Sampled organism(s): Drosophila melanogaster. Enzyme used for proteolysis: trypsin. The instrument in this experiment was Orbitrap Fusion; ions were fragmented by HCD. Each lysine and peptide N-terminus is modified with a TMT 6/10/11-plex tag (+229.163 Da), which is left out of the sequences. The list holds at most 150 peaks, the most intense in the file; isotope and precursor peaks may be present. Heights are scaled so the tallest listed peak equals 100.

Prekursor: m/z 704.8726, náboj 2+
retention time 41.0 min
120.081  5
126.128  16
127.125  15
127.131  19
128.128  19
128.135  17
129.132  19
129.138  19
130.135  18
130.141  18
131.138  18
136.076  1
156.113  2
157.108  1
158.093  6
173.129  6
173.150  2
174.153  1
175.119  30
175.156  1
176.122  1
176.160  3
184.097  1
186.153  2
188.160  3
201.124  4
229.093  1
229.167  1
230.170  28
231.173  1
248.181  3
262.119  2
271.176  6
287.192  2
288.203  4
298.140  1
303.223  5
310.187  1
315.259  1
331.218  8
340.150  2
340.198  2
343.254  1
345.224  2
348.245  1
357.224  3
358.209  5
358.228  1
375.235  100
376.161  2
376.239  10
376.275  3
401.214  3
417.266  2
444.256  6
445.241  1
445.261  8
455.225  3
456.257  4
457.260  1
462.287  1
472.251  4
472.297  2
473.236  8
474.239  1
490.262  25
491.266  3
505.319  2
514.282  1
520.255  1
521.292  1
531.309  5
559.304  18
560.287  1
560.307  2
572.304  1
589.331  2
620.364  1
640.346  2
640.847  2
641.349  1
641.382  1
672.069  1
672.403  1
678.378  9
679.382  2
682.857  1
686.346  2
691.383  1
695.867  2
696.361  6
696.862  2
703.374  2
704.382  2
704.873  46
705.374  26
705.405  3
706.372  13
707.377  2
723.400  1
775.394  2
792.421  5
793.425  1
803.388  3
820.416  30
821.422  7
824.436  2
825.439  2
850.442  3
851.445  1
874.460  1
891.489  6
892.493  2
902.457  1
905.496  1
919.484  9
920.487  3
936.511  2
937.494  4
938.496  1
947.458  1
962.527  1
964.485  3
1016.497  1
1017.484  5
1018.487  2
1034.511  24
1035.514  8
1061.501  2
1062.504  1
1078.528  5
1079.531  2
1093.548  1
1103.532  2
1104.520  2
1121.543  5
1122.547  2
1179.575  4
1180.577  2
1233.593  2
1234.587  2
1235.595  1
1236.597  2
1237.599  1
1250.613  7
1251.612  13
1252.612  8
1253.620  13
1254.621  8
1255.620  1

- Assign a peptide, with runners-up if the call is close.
  TNNFNVDSLR
How sure: 99%

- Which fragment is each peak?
  120.081 [imm. F], 126.128 [reporter], 127.125 [reporter], 127.131 [reporter], 128.128 [reporter], 128.135 [reporter], 129.132 [reporter], 129.138 [reporter], 130.135 [reporter], 130.141 [reporter], 131.138 [reporter], 157.108 [y1-H2O], 158.093 [y1-NH3], 173.129 [internal SL-CO], 175.119 [y1], 176.122 [y1 isotope], 201.124 [internal SL], 229.093 [internal NN], 230.170 [tag ion], 231.173 [tag ion isotope], 262.119 [internal NF], 271.176 [y2-NH3], 288.203 [y2], 303.223 [a1], 331.218 [b1], 357.224 [y3-H2O], 358.209 [y3-NH3], 358.228 [y3-H2O isotope], 375.235 [y3], 376.161 [internal NNF], 376.239 [y3 isotope], 417.266 [a2], 445.261 [b2], 472.251 [y4-H2O], 473.236 [y4-NH3], 474.239 [y4-NH3 isotope], 490.262 [y4], 491.266 [y4 isotope], 531.309 [a3], 559.304 [b3], 560.307 [b3 isotope], 572.304 [y5-NH3], 589.331 [y5], 686.346 [y6-NH3], 695.867 [parent-H2O^2+], 696.361 [parent-NH3^2+], 696.862 [parent-NH3^2+ isotope], 704.873 [parent^2+], 705.374 [parent^2+ isotope], 792.421 [a5], 793.425 [a5 isotope], 803.388 [b5-NH3], 820.416 [b5], 821.422 [b5 isotope], 850.442 [y7], 851.445 [y7 isotope], 891.489 [a6], 892.493 [a6 isotope], 902.457 [b6-NH3], 919.484 [b6], 920.487 [b6 isotope], 947.458 [y8-NH3], 964.485 [y8], 1016.497 [b7-H2O], 1017.484 [b7-NH3], 1018.487 [b7-NH3 isotope], 1034.511 [b7], 1035.514 [b7 isotope], 1061.501 [y9-NH3], 1062.504 [y9-NH3 isotope], 1078.528 [y9], 1079.531 [y9 isotope], 1093.548 [a8], 1103.532 [b8-H2O], 1104.520 [b8-NH3], 1121.543 [b8], 1122.547 [b8 isotope]

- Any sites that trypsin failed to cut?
  Missed sites: 0.

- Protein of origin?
  Glycogen [starch] synthase (Glys, Q9VFC8), residues 403 to 412.

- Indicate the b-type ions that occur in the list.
  b1, b2, b3, b5, b6, b7 and b8.